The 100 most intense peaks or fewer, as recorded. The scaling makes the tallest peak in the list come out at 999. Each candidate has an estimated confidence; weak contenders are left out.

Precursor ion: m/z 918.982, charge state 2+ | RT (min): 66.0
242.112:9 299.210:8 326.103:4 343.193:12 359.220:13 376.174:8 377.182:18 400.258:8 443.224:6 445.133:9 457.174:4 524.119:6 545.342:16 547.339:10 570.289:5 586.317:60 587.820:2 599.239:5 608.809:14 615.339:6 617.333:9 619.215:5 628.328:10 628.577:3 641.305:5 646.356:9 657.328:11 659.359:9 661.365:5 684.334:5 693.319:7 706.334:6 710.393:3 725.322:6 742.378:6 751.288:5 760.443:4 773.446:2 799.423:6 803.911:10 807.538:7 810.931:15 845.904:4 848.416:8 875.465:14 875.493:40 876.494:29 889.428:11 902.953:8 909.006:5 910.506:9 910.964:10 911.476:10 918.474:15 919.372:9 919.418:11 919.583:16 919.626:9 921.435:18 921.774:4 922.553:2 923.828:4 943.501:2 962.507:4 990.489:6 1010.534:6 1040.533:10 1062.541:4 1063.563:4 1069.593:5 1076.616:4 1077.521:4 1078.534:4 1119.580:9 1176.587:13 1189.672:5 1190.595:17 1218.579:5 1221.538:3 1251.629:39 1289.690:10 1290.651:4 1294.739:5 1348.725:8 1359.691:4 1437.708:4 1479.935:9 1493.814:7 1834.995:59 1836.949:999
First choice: KLGTFNVDYVNPLNDK
ID confidence: weak, 60%
Peak annotations: 1836.95 (precursor); 586.32 (y5); 1251.63 (b11); 875.47 (b8); 1176.59 (y10); 1119.58 (b10-H2O); 299.21 (b3); 400.26 (b4); 799.42 (y7); 661.37 (b6); 760.44 (b7); 1077.52 (y9); 1290.65 (y11); 962.51 (y8); 1437.71 (y12)

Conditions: Sample species: Flavobacterium johnsoniae. Experimental condition: medium: CYE medium. Protease: trypsin. Instrument | timsTOF Pro.